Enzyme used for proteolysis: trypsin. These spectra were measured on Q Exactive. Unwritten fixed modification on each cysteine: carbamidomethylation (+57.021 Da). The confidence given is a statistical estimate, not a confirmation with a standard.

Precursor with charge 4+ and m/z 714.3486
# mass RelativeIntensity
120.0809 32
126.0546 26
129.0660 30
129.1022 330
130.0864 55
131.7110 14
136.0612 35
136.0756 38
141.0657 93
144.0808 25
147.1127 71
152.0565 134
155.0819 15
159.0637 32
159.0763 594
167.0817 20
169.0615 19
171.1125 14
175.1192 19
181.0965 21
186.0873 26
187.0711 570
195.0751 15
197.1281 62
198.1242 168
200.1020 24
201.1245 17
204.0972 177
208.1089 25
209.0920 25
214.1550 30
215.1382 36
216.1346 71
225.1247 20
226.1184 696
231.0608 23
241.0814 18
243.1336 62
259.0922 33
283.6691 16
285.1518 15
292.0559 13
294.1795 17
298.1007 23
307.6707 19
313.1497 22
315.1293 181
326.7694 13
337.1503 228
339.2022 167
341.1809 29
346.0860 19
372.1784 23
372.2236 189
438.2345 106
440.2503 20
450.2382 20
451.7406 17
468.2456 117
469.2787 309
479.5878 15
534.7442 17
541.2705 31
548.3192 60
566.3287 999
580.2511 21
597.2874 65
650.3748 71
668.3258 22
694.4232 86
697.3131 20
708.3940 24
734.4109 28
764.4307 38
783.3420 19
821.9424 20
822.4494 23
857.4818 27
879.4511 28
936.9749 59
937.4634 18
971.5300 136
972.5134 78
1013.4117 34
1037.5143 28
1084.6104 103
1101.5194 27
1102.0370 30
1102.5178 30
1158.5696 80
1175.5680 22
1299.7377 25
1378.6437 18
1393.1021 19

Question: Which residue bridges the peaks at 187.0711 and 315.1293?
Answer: The observed gap, 128.0582, agrees with the residue mass of glutamine (Q), 128.0586.

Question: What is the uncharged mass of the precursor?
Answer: First m/z − 1.00728, then × 4: 2853.365 Da.

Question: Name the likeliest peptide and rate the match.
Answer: DAQPQLEEADDDLDSKLNYKPPPQK
Estimated confidence: 99%

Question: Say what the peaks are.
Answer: y1 147.1127, y3 372.2236, y4 469.2787, y5 566.3287, y5(2+) 283.6691, y6 694.4232, y7 857.4818, y8 971.5300, y9 1084.6104, y11 1299.7377, y11(2+) 650.3748, y13(2+) 764.4307, y14(2+) 821.9424, y15(2+) 879.4511, y16(2+) 936.9749, y19(2+) 1101.5194, b2 187.0711, b3 315.1293, y1-H2O 129.1022, y1-NH3 130.0864, y6-NH3(2+) 339.2022, b2-H2O 169.0615, b3-NH3 298.1007, a2 159.0763, internal-QP-CO 198.1242, internal-AQ 200.1020, internal-LE-CO 215.1382, internal-SK 216.1346, internal-LE-H2O 225.1247, internal-QP 226.1184, internal-DD 231.0608, internal-EE-H2O 241.0814, internal-LE 243.1336, internal-EE 259.0922, internal-DDD 346.0860, internal-LEE 372.1784, internal-PQLE 468.2456, internal-PQLEE 597.2874, internal-PQLEEA 668.3258, Y immonium 136.0756, y14(2+) M+1 822.4494

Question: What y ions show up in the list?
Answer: y1, y3, y4, y5, y6, y7, y8, y9, y11, y13, y14, y15, y16 and y19.